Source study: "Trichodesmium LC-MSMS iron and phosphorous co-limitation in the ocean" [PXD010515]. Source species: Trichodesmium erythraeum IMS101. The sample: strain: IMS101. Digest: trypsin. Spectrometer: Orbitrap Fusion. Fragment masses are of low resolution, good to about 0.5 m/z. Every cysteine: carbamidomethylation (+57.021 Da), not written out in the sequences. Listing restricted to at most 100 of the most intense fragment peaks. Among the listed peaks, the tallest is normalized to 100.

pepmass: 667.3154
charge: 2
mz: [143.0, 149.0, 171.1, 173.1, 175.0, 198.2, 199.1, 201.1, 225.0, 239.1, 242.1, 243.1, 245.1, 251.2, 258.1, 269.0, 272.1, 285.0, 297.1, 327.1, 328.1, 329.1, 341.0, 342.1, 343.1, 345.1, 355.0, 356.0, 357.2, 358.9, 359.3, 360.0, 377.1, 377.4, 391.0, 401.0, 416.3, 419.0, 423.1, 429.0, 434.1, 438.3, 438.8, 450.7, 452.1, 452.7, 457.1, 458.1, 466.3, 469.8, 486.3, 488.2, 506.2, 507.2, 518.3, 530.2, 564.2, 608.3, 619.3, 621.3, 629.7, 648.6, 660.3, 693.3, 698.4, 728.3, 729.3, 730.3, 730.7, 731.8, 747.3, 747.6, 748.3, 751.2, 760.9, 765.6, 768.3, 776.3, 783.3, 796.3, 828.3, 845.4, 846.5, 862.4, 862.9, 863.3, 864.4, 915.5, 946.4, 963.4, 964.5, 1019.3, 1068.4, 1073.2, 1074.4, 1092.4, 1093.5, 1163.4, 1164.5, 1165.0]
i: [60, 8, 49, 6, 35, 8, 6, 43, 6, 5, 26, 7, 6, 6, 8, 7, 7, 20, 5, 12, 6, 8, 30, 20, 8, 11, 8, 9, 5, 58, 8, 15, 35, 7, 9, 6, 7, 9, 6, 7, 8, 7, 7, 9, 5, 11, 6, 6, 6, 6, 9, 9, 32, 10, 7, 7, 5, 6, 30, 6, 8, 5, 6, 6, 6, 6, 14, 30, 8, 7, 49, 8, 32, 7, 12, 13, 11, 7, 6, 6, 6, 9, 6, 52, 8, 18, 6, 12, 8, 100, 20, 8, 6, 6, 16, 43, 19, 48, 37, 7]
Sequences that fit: {"GIAETDQLESDR": "99%"}
Modified residues: none | Formula: C53H88N16O24 | Theoretical neutral mass: 1332.6157 Da | Error: +0.4 ppm | Share of listed intensity explained: 51% | Cleavages seen: 9 of 11 | Species: Trichodesmium erythraeum | Precursor neutral mass: 1332.616 Da
Fragment ions: [(175.0, "y1"), (377.1, "y3"), (506.2, "y4"), (619.3, "y5"), (747.3, "y6"), (862.4, "y7"), (963.4, "y8"), (1092.4, "y9"), (1163.4, "y10"), (171.1, "b2"), (242.1, "b3"), (828.3, "b8"), (272.1, "y2-H2O"), (488.2, "y4-H2O"), (729.3, "y6-H2O"), (730.3, "y6-NH3"), (845.4, "y7-NH3"), (946.4, "y8-NH3"), (1074.4, "y9-H2O"), (143.0, "a2"), (507.2, "y4 M+1"), (846.5, "y7-NH3 M+1"), (964.5, "y8 M+1"), (1093.5, "y9 M+1"), (1164.5, "y10 M+1")]